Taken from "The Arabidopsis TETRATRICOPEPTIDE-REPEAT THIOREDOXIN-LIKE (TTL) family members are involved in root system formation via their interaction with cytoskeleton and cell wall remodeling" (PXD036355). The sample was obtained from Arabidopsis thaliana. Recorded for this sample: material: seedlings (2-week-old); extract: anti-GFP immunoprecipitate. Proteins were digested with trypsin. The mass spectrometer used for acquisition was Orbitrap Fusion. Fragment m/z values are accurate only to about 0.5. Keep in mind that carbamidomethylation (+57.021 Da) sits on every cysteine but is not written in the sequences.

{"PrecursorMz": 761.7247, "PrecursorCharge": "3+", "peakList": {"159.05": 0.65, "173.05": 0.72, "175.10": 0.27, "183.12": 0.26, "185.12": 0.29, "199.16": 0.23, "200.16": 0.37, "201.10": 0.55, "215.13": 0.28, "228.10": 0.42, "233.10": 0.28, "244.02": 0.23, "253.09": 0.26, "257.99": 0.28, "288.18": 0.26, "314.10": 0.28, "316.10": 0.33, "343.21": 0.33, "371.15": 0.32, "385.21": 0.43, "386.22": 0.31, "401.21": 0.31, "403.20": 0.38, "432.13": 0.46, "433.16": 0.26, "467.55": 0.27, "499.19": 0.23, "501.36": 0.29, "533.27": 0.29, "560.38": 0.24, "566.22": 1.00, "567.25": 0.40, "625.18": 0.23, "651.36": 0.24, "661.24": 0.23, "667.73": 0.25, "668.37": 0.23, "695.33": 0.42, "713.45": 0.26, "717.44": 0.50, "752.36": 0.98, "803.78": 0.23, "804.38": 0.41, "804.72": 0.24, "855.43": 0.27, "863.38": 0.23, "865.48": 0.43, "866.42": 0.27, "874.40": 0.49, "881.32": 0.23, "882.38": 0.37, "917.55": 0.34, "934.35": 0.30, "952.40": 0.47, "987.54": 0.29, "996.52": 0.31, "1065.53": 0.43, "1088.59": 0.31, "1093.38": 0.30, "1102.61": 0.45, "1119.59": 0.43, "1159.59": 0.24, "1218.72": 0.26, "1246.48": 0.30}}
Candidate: NHGGEEAVSAIVDSLSASSALLR (99%)
Modifications: none | Precursor mass error: +0.9 ppm | Bond coverage: 11 of 22 | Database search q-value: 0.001 | Order not shown by the fragments: N1-A7, V8-S9, D13-S14, A17-A20
Peak labels:
175.10 → y1
288.18 → y2
401.21 → y3
533.27 → b11^2
560.38 → y11^2
695.33 → b7
717.44 → y7
804.38 → y8
863.38 → b9-H2O or b18^2
881.32 → b9
917.55 → y9
952.40 → b10
987.54 → y10-NH3
1065.53 → b11
1119.59 → y11
1218.72 → y12